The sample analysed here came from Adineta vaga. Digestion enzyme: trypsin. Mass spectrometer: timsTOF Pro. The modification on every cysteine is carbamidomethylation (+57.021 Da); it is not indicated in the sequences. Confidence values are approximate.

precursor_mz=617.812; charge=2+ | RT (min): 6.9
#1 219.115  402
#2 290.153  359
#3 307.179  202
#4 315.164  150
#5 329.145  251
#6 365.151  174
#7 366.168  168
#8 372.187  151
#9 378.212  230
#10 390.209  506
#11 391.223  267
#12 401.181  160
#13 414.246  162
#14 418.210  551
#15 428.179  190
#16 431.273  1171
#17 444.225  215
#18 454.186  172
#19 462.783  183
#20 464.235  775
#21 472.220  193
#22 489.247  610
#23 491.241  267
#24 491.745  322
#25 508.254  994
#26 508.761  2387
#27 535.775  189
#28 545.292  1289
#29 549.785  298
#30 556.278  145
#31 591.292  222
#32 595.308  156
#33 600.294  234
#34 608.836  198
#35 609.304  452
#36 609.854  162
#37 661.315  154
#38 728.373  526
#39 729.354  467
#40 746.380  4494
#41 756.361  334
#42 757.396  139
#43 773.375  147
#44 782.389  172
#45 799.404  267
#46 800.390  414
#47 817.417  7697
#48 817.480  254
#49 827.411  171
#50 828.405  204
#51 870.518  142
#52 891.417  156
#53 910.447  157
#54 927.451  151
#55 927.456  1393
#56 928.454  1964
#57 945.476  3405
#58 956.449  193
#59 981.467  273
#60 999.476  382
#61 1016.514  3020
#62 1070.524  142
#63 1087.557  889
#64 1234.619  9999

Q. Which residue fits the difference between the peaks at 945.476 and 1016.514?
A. Difference 71.038, in line with alanine (A) (residue mass 71.037).

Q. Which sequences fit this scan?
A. FAAQAEADKQR
Posterior probability: 99%

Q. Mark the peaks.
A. 219.115: b(2) | 290.153: b(3) | 329.145: int QAE | 372.187: int DKQ | 401.181: b(4)-NH3 | 414.246: y(3)-NH3 | 418.210: b(4) | 431.273: y(3) | 464.235: y(8)-H2O++ | 472.220: b(5)-NH3 | 489.247: b(5) | 508.761: y(9)++ | 535.775: y(10)-NH3++ | 609.304: precursor-NH3++ | 728.373: y(6)-H2O | 729.354: y(6)-NH3 | 746.380: y(6) | 799.404: y(7)-H2O | 800.390: y(7)-NH3 | 817.417: y(7) | 927.456: y(8)-H2O | 928.454: y(8)-NH3 | 945.476: y(8) | 999.476: y(9)-NH3 | 1016.514: y(9) | 1070.524: y(10)-NH3 | 1087.557: y(10) | 1234.619: precursor

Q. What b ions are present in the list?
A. b2, b3, b4 and b5.

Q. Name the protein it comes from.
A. HMG box domain-containing protein (EDS130_LOCUS4261, A0A813S053, Adineta ricciae), residues 128 to 138 (other genes whose proteins hold it: 5).